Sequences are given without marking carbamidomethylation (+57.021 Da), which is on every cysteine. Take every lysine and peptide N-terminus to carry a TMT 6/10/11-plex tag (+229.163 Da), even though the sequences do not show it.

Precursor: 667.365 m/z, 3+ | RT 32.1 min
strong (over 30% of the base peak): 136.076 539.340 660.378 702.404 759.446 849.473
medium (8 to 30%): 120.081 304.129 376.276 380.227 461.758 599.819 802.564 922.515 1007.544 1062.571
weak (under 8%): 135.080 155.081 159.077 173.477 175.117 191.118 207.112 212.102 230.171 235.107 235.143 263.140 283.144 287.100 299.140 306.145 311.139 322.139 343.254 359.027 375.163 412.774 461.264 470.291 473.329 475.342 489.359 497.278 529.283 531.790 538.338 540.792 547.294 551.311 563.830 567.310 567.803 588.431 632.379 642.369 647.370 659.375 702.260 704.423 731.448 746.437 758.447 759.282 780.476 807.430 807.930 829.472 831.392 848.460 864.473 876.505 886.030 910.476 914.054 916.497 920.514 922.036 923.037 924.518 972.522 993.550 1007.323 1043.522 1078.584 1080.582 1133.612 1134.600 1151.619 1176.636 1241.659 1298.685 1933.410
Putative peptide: DTTLVYASAFYYK
Certainty: 99%
Close rivals: n/a
Molecular formula: C90[13C]8H144N16[15N]2O26 | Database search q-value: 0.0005 | Precursor neutral mass: 1999.073 Da | Order taken from the database: D1-T3
Ions assigned:
b5: 759.446
y2: 539.340
y3: 702.404
imm Y: 136.076
b4: 660.378
y4: 849.473
y1: 376.276
b6: 922.515
int. YAS-H2O: 304.129
imm F: 120.081
y6: 1007.544
b8-H2O: 1062.571
intact tag: 230.171
y5: 920.514
b3: 547.294
b7: 993.550
int. FY-CO: 283.144
b8: 1080.582
b9-H2O: 1133.612
y7: 1078.584
b9: 1151.619
a5: 731.448
int. YA: 235.107
b4-H2O: 642.369
a4: 632.379
b3-H2O: 529.283
int. YA-CO: 207.112
int. YAS: 322.139
int. FY: 311.139
b10: 1298.685
int. AS: 159.077
int. VY-CO: 235.143
int. SAF: 306.145
int. VY: 263.140

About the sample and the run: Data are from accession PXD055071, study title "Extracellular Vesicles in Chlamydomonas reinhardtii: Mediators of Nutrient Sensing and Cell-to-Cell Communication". Material from Chlamydomonas reinhardtii was analysed. Cells grown in TAP or nitrogen-free TAP under continuous light at 25 °C; extracellular vesicles isolated from culture medium and proteins analysed by LC-MS/MS on an Orbitrap Fusion. Protease used: trypsin. Note that the data were acquired on Orbitrap Fusion with HCD fragmentation.